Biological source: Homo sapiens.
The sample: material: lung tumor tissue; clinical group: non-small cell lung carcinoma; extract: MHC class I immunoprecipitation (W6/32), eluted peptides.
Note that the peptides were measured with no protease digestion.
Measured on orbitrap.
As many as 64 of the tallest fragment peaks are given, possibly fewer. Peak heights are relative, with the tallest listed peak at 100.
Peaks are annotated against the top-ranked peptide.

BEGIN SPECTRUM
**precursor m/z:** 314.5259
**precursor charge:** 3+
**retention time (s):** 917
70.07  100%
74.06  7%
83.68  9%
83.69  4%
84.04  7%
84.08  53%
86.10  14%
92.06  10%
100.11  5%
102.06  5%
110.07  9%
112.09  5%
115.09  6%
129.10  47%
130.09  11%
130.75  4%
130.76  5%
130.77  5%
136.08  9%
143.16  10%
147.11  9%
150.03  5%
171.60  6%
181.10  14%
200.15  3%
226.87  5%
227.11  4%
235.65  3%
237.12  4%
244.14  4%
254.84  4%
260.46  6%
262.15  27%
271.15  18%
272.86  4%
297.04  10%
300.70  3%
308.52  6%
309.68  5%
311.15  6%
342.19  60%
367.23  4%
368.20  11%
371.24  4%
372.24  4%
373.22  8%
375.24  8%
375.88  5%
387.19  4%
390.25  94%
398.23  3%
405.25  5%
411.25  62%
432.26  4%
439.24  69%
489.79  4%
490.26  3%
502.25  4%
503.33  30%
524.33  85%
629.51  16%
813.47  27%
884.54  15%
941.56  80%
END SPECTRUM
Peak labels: [(70.07, "imm. P"), (74.06, "y(1)++"), (84.08, "imm. K-NH3"), (86.10, "imm. L/I"), (112.09, "imm. R-NH3"), (129.10, "y(1)-H2O"), (130.09, "y(1)-NH3"), (147.11, "y(1)"), (171.60, "b(4)++"), (244.14, "internal SR"), (271.15, "b(3)"), (300.70, "y(5)++"), (308.52, "precursor-H2O+++"), (342.19, "b(4)"), (372.24, "y(3)-H2O"), (373.22, "y(3)-NH3"), (390.25, "y(3)"), (398.23, "b(8)++"), (411.25, "a(5)"), (439.24, "b(5)"), (503.33, "y(4)"), (884.54, "y(8)"), (941.56, "precursor")]
Plausible peptides: {"GGRAPLSRK": 0.80, "NRAPLKRS": 0.15}
Different peptides fit this precursor.
Observed mass: 940.556 Da